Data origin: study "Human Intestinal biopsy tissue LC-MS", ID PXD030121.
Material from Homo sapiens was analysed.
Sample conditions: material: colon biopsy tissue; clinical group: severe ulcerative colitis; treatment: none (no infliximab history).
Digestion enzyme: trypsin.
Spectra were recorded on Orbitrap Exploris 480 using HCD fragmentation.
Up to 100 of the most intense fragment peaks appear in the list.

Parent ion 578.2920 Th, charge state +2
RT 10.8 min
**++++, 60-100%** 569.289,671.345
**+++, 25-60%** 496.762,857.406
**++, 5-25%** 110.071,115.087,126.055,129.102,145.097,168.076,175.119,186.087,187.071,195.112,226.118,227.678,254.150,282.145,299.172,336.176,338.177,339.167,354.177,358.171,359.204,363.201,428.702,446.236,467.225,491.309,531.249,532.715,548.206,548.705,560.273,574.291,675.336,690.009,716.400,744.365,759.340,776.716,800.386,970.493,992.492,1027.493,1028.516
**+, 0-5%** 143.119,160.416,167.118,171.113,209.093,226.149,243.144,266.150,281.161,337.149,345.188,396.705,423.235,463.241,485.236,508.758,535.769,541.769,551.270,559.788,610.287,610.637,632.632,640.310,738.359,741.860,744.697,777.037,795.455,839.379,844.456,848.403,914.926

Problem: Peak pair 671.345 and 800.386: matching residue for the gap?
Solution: With a residue mass of 129.043, glutamate (E) matches the gap of 129.041.

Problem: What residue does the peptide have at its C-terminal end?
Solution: Arginine [R].

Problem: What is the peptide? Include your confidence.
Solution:
- QGIGEPQSPSR 99%

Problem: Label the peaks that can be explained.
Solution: int GI-CO 143.119, b2-H2O 168.076, int GI 171.113, y1 175.119, b2 186.087, int GE 187.071, int PQ 226.118, b3-H2O 281.161, b3-NH3 282.145, b3 299.172, y6++ 336.176, b4-NH3 339.167, y3 359.204, y4 446.236, b5-H2O 467.225, b5 485.236, parent-H2O++ 569.289, y5 574.291, y6 671.345, y7 800.386, y8 857.406, y9 970.493

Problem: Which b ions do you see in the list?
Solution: b2, b3 and b5.

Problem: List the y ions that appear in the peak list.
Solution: y1, y3, y4, y5, y6, y7, y8 and y9.

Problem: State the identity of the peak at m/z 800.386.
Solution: The peak at m/z 800.386 is the ion y7, which here means the last 7 residues (EPQSPSR), charge 1+.

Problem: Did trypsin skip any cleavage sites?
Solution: No, none.